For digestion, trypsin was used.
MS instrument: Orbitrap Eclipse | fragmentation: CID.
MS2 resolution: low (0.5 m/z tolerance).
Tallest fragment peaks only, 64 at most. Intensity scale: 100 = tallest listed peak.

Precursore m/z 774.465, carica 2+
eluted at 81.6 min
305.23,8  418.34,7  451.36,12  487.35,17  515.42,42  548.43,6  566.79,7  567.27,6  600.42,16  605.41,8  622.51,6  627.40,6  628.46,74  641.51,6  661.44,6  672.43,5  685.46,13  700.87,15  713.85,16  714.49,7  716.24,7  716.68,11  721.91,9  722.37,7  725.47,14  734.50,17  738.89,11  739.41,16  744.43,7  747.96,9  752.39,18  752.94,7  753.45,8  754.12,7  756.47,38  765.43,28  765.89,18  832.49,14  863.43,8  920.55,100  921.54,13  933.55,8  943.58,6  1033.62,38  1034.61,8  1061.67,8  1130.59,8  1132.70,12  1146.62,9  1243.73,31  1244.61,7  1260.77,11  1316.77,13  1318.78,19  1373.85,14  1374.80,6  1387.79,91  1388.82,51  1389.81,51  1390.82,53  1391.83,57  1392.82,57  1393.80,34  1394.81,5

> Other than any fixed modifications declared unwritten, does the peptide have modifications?
Yes. The peptide carries the following: a TMTpro tag on the N-terminus.

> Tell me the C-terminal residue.
That is arginine (R).

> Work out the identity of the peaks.
863.43  y7
920.55  y8
1033.62  y9
1146.62  y10
515.42  b2
628.46  b3
685.46  b4
832.49  b5
933.55  b6
1061.67  b7
1132.70  b8
1260.77  b9
1373.85  b10
1243.73  b9-NH3
600.42  a3
487.35  y4 or a2
765.43  precursor-H2O++
921.54  y8 M+1
1034.61  y9 M+1
1244.61  b9-NH3 M+1
1374.80  b10 M+1

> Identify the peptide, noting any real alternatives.
(+304.21)-PLIGFTQAQLR
Confidence: confident, 99%
Alternatives: none close

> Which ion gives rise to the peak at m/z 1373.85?
m/z 1373.85: b10, the first 10 residues (PLIGFTQAQL), charge 1+.